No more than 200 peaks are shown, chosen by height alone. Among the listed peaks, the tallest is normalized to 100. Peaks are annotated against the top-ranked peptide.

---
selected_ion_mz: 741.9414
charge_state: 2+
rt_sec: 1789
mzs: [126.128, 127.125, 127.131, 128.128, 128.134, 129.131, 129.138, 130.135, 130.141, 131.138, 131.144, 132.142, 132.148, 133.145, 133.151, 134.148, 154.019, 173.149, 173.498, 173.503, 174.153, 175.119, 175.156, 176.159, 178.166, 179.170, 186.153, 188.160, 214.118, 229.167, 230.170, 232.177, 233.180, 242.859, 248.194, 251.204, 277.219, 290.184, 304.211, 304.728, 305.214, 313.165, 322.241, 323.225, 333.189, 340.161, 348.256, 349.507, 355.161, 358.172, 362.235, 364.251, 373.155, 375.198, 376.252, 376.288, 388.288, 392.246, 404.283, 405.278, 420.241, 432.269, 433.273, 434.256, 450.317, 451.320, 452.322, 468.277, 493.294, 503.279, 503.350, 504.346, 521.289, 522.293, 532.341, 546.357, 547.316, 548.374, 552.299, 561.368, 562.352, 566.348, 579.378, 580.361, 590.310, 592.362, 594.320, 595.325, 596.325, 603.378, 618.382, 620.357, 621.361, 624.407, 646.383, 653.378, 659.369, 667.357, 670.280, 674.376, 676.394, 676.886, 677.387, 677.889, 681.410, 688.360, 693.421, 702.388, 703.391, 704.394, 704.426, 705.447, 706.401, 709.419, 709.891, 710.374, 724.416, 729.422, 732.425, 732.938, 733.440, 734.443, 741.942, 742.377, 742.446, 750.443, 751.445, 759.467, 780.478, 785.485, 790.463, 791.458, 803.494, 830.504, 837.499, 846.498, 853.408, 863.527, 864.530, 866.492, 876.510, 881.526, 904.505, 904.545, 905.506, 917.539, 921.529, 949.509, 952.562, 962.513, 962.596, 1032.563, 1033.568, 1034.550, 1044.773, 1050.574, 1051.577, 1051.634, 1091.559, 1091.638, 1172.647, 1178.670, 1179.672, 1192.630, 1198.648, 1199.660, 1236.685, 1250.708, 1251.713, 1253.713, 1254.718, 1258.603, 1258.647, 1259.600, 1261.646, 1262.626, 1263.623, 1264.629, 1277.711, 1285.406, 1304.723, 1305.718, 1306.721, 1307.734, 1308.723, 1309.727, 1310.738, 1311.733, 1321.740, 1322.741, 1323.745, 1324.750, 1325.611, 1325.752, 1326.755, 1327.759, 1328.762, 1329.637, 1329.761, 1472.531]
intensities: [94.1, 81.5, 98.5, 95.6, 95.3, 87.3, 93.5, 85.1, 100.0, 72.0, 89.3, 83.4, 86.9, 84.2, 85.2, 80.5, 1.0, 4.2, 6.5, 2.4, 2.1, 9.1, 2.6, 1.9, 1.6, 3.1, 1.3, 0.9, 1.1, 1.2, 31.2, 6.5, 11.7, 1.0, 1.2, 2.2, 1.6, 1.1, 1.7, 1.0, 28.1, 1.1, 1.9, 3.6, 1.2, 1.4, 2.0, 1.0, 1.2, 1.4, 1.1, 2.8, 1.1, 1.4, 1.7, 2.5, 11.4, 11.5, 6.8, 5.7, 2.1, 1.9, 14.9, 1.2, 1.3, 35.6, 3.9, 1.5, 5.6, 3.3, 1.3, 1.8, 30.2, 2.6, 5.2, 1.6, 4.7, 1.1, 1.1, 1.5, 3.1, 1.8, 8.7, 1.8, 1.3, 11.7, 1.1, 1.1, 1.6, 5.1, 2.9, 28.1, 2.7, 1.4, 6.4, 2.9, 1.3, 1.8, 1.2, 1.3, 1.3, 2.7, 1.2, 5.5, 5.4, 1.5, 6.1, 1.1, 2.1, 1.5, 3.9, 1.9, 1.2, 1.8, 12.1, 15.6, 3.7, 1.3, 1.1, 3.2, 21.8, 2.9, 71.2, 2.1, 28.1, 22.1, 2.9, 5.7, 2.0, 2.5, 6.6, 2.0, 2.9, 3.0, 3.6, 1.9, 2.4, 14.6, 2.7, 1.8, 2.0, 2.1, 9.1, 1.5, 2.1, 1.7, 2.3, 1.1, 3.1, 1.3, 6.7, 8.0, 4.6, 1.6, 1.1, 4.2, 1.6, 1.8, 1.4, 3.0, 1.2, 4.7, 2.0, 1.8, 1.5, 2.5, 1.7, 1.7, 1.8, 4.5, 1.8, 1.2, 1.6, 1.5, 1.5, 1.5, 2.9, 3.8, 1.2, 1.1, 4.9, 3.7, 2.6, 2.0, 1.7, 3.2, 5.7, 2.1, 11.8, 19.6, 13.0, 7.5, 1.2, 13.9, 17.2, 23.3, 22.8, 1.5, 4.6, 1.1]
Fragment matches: y1 +K[+304.2071] 451.320, y2 +Q 579.378, y3 +N 693.421, y4 +G 750.443, y5 +L 863.527, y5²⁺ 432.269, y6 +V 962.596, y7 +E 1091.638, b1 +[+304.2071]-S 392.246, b2 +E 521.289, b3 +V 620.357, b4 +L 733.440, b5 +G 790.463, b6 +N 904.505, b7 +Q 1032.563, y2-H2O 561.368, y2-NH3 562.352, y3-NH3 676.394, y5-NH3 846.498, b2-H2O 503.279, a1 364.251, a2 493.294, a3 592.362, a4 705.447, a6 876.510, precursor-H2O²⁺ 732.938, precursor²⁺ 741.942, whole tag 305.214, tag reporter 126.128, tag reporter 127.125, tag reporter 127.131, tag reporter 128.128, tag reporter 128.134, tag reporter 129.131, tag reporter 129.138, tag reporter 130.135, tag reporter 130.141, tag reporter 131.138, tag reporter 131.144, tag reporter 132.142, tag reporter 132.148, tag reporter 133.145, tag reporter 133.151, tag reporter 134.148, y1 M+1 452.322, b2 M+1 522.293, b3 M+1 621.361, b4 M+1 734.443, precursor²⁺ M+1 742.446, y4 M+1 751.445, y5 M+1 864.530, b6 M+1 905.506, b7 M+1 1033.568
Peptide matches:
#1 [+304.2071]-SEVLGNQK[+304.2071] | secure
Modifications: a TMTpro tag on the N-terminus and a TMTpro tag on K8 | Molecular formula: C52[13C]14H113N13[15N]4O20 | Calculated monoisotopic mass: 1481.8699 Da | Mass error: -1.1 ppm | Intensity explained: 77% | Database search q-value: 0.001 | Source protein: Tyrosine-protein kinase (Jak1, A6JRN2) | Species: Rattus norvegicus | Neutral mass: 1481.868 Da | Order taken from the database: none

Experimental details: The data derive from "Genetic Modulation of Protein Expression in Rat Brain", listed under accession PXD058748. The specimen is from Rattus norvegicus. Sample conditions: material: whole brain. Cleaved with trypsin. The fragmentation method was HCD, and the measurements were made on Orbitrap Fusion.